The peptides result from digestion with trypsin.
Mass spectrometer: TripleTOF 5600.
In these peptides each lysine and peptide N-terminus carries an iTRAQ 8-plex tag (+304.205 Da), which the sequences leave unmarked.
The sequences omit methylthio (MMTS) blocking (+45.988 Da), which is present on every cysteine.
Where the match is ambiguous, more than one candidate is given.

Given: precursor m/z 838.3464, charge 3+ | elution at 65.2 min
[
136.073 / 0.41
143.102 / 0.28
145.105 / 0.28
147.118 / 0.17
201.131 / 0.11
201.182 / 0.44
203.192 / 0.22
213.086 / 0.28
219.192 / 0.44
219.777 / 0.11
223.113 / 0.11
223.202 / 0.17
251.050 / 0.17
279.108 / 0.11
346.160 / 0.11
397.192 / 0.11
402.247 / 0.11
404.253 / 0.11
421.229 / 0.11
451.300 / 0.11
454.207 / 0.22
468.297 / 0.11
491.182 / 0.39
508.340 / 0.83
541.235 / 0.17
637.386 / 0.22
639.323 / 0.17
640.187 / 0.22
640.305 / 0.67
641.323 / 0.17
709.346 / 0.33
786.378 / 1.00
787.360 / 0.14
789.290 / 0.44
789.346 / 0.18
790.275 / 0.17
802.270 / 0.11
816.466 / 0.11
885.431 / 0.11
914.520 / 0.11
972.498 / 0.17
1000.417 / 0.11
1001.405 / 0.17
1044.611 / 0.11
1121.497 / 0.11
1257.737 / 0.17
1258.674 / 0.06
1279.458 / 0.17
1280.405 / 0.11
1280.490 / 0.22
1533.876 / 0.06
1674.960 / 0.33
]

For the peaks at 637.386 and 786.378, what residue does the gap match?
Here the gap is 148.992, a match for cysteine (C) with methylthio (MMTS) blocking with its residue mass of 148.997.

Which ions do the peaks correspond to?
- y2 +GK, 508.340
- y3 +E, 637.386
- y4 +C, 786.378
- y5 +V, 885.431
- y6 +S, 972.498
- y7 +C, 1121.497
- b1 +C, 454.207
- b2 +S, 541.235
- b3 +V, 640.305
- b6 +CPD, 1001.405
- b8 +YD, 1279.458
- immonium Y, 136.073

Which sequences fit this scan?
* CSVCPDYDLCSVCEGK - 99%

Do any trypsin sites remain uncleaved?
It has none.

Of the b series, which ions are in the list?
b1, b2, b3, b6 and b8.